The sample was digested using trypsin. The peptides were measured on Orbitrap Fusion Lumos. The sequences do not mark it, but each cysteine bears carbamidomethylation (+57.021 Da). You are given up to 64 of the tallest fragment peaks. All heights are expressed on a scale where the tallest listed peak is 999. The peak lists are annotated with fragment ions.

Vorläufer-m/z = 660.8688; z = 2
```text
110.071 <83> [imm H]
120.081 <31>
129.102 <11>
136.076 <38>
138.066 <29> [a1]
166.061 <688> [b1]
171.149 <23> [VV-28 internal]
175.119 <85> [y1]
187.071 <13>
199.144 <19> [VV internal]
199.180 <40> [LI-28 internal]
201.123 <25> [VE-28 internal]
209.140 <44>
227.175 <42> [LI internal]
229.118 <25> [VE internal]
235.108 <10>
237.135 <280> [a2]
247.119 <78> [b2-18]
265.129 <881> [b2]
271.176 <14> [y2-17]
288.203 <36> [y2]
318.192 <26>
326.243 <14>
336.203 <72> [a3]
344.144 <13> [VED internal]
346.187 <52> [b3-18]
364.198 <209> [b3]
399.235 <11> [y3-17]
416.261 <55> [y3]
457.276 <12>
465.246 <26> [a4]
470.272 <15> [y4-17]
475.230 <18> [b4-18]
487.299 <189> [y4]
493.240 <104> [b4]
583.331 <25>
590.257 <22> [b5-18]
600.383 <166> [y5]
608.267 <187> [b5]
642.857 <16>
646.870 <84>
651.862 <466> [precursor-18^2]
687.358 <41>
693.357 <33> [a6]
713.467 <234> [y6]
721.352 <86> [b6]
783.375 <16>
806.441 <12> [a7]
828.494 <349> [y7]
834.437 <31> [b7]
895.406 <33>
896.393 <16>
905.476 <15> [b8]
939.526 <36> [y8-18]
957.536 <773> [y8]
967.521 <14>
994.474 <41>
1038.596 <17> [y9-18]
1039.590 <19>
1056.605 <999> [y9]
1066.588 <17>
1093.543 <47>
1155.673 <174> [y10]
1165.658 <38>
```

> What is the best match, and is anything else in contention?
[Formyl]-HVVEDLIAQIR
Assignment confidence: 90%
Not ruled out: none found

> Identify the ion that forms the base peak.
m/z 1056.605 is labelled y9, which refers to the last 9 residues (VEDLIAQIR), charge 1+.

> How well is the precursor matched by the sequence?
The m/z should be 660.8672 in theory, so the error is +2.5 ppm.